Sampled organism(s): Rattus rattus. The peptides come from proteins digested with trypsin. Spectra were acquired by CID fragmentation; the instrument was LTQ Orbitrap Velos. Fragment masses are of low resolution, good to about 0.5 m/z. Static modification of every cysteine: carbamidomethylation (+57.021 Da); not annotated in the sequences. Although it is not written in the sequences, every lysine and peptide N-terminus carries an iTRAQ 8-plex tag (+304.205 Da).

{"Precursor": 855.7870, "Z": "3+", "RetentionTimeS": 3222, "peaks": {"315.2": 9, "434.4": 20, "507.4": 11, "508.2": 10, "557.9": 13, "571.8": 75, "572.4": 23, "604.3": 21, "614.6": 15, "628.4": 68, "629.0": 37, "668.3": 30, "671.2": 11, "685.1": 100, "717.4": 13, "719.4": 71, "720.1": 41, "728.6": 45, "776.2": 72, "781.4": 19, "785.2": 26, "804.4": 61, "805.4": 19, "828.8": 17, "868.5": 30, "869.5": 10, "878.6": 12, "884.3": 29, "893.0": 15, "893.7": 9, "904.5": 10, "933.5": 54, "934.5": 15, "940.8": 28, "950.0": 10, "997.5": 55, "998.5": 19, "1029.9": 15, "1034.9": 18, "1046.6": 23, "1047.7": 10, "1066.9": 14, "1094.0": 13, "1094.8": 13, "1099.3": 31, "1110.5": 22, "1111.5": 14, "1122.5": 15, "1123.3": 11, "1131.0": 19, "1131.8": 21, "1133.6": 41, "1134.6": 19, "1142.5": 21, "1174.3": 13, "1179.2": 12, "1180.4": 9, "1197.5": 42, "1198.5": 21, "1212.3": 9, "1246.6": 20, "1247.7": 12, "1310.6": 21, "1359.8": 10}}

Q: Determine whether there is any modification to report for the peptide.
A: Yep: oxidation on M15.

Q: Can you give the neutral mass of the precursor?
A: 2564.339 Da = 3 × (m/z − 1.00728).

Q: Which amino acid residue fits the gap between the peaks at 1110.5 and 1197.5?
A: The interval measures 87.0 and matches serine (S), residue mass 87.0.

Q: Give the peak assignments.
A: 508.2: y4; 668.3: y5 +C; 781.4: y6 +L; 868.5: y7 +S; 997.5: y8 +E; 1110.5: y9 +L; 1197.5: y10 +S; 1310.6: y11 +L; 1066.9: y15^2; 507.4: b3^2 +EKF; 571.8: b4^2 +E; 628.4: b5^2 +I; 685.1: b6^2 +L; 728.6: b7^2 +S; 785.2: b8^2 +L; 893.0: b10^2 +ES; 1029.9: b12^2 +LC; 1094.0: b13^2 +E; 884.3: b10-18^2; 869.5: y7+i; 998.5: y8+i; 1111.5: y9+i; 1198.5: y10+i

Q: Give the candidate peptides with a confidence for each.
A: EKFEILSLESLCEGM(+15.99)R, confident